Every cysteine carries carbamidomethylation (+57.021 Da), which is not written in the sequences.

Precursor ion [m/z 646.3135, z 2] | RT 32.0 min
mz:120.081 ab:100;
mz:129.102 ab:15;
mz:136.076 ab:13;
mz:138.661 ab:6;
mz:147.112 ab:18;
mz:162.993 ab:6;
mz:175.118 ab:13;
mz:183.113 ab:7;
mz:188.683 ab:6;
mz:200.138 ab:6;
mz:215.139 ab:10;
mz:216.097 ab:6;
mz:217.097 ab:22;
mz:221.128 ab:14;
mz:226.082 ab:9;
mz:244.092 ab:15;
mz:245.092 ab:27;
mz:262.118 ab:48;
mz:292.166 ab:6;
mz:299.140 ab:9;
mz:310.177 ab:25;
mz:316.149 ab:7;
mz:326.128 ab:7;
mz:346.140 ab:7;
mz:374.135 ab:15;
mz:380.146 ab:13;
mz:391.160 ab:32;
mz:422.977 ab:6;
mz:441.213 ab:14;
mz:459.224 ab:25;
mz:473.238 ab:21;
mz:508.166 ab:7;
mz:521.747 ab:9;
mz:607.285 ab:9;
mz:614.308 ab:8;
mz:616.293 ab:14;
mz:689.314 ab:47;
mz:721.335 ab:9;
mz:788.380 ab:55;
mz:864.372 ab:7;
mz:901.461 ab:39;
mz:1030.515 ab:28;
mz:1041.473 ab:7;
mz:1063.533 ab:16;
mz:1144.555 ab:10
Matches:
1) FNEIVSEYYK (0.99)
PTMs: none
Monoisotopic mass: 1290.6132 Da
Precursor mass error: -0.6 ppm
Explained intensity: 69%
Bond coverage: 8 of 9
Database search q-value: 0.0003
Neutral mass: 1290.612 Da
Order not fixed by the main ion series: S6-E7
Peaks accounted for:
120.081  imm F
129.102  y1-H2O
136.076  imm Y
147.112  y1
216.097  internal-NE-CO
226.082  internal-NE-H2O
244.092  internal-NE
245.092  b2-NH3
262.118  b2
292.166  y2-H2O
310.177  y2
316.149  internal-VSE
374.135  b3-NH3
380.146  internal-SEY
391.160  b3
473.238  y3
689.314  y5
788.380  y6
901.461  y7
1030.515  y8
1144.555  y9

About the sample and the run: Protease for the digest: trypsin. How were the spectra acquired? On Q Exactive HF, using HCD.